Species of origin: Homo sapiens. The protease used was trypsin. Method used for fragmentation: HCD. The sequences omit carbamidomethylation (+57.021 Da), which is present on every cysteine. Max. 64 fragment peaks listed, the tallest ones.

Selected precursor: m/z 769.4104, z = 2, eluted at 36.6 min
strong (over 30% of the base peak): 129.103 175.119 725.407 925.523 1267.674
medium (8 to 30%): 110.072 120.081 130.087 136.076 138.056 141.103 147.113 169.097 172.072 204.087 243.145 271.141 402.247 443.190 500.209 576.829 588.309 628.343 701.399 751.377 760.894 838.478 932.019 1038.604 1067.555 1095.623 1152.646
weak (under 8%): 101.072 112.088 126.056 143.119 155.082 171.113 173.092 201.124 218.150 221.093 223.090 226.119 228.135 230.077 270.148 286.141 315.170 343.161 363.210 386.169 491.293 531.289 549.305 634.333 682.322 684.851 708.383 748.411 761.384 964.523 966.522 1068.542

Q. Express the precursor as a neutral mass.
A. (m/z − 1.00728) × 2 = 1536.806 Da.

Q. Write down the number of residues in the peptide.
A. Peptide length = 15 residues.

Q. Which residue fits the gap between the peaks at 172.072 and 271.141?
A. The distance between the peaks is 99.069, which fits the residue mass of valine (V), 99.068.

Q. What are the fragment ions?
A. y1 175.119; y4 491.293; y5 628.343; y6 725.407; y7 838.478; y8 925.523; y9 1038.604; y10 1095.623; y11 1152.646; y11^2+ 576.829; y12 1267.674; y12^2+ 634.333; b2 172.072; b3 271.141; b4 386.169; b5 443.190; b6 500.209; y6-NH3 708.383; b8-H2O 682.322; a3 243.145; parent-NH3^2+ 760.894; internal AV-CO 143.119; internal AV 171.113; internal LS 201.124; internal GGL 228.135; internal DGG 230.077; internal AVD 286.141; internal AVDG 343.161; imm(H) 110.072; imm(R-NH3) 112.088

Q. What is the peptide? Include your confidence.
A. (+43.01)-GAVDGGLSIPHSTKR [firm]

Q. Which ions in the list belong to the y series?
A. y1, y4, y5, y6, y7, y8, y9, y10, y11 and y12.

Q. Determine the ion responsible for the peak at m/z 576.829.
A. The signal at m/z 576.829 is annotated y11^2+: the last 11 residues (GGLSIPHSTKR), charge 2+.

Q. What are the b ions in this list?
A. b2, b3, b4, b5 and b6.

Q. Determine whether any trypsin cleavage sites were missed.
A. Yes: after K14 (1 in all).